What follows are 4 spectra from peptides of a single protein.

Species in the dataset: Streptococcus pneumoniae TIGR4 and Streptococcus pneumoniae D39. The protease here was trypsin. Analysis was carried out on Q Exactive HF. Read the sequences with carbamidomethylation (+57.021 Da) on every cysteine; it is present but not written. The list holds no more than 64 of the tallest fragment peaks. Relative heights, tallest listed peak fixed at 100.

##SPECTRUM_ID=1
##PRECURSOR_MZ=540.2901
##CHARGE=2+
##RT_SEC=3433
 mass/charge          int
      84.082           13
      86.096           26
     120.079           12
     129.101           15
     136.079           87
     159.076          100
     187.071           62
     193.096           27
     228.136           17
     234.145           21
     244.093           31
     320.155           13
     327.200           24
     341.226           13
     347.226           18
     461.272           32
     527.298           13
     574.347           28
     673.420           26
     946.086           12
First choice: DAGYVINLSK, almost certain
Fragment assignments:
| m/z | ion |
|---|---|
| 84.082 | Imm-K-NH3 |
| 86.096 | Imm-L/I |
| 129.101 | y1-H2O |
| 159.076 | a2 |
| 187.071 | b2 |
| 228.136 | internal IN |
| 234.145 | y2 |
| 244.093 | b3 |
| 327.200 | internal VIN |
| 347.226 | y3 |
| 461.272 | y4 |
| 574.347 | y5 |
| 673.420 | y6 |

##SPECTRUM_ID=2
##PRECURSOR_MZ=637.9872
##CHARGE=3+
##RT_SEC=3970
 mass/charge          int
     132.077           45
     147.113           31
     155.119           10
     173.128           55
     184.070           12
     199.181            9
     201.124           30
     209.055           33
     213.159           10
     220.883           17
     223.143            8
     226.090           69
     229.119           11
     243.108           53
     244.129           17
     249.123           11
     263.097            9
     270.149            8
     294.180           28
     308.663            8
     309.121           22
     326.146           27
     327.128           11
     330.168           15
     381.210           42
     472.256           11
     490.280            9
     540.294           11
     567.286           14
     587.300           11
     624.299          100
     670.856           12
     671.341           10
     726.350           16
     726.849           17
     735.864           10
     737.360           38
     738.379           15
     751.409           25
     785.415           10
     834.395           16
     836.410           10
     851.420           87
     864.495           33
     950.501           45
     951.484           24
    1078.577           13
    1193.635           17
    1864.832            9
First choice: NQTVEFDKVNIGGESFK, almost certain
Fragment assignments:
| m/z | ion |
|---|---|
| 147.113 | y1 |
| 173.128 | internal TV-CO |
| 201.124 | internal TV |
| 229.119 | internal VE |
| 243.108 | b2 |
| 244.129 | internal DK |
| 294.180 | y2 |
| 326.146 | b3-H2O |
| 327.128 | b3-NH3 |
| 330.168 | internal TVE |
| 381.210 | y3 |
| 567.286 | y5 |
| 624.299 | y6 |
| 670.856 | y12(2+) |
| 726.350 | y13-H2O(2+) |
| 726.849 | y13-NH3(2+) |
| 834.395 | y8-NH3 |
| 851.420 | y8 |
| 950.501 | y9 |
| 1078.577 | y10 |
| 1193.635 | y11 |

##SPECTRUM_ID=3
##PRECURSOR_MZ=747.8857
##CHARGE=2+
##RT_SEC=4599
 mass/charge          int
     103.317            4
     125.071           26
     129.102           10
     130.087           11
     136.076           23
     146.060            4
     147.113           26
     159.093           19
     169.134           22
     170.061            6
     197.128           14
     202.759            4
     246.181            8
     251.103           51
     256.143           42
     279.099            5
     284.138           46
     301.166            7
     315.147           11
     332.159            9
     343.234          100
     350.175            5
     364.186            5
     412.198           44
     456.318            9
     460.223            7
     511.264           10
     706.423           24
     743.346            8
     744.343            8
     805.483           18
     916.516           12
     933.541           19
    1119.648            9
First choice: DYPWQVSYIPVK, almost certain
Fragment assignments:
| m/z | ion |
|---|---|
| 129.102 | y1-H2O |
| 130.087 | y1-NH3 |
| 136.076 | Imm-Y |
| 147.113 | y1 |
| 159.093 | Imm-W |
| 169.134 | internal PV-CO |
| 197.128 | internal PV |
| 246.181 | y2 |
| 251.103 | a2 |
| 256.143 | internal PW-CO |
| 279.099 | b2 |
| 284.138 | internal PW |
| 315.147 | internal WQ |
| 343.234 | y3 |
| 364.186 | internal SYI |
| 412.198 | internal PWQ |
| 456.318 | y4 |
| 511.264 | internal PWQV |
| 805.483 | y7 |
| 916.516 | y8-NH3 |
| 933.541 | y8 |

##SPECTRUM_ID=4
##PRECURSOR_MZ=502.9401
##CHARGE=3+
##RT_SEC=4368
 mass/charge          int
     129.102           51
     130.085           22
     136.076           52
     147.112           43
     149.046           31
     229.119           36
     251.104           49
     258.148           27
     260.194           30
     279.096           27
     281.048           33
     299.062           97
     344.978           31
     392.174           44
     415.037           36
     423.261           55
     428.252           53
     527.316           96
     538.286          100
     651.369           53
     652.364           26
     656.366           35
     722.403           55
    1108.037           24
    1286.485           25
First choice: KEIGVEEAIDYLK, almost certain
Fragment assignments:
| m/z | ion |
|---|---|
| 129.102 | y1-H2O |
| 130.085 | y1-NH3 |
| 136.076 | Imm-Y |
| 147.112 | y1 |
| 229.119 | internal VE |
| 251.104 | internal DY-CO |
| 258.148 | b2 |
| 260.194 | y2 |
| 279.096 | internal DY |
| 423.261 | y3 |
| 428.252 | b4 |
| 527.316 | b5 |
| 538.286 | y4 |
| 651.369 | y5 |
| 656.366 | b6 |
| 722.403 | y6 |

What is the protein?
Cell wall-associated serine protease PrtA (prtA, A0A0H2ZRA8, Streptococcus pneumoniae).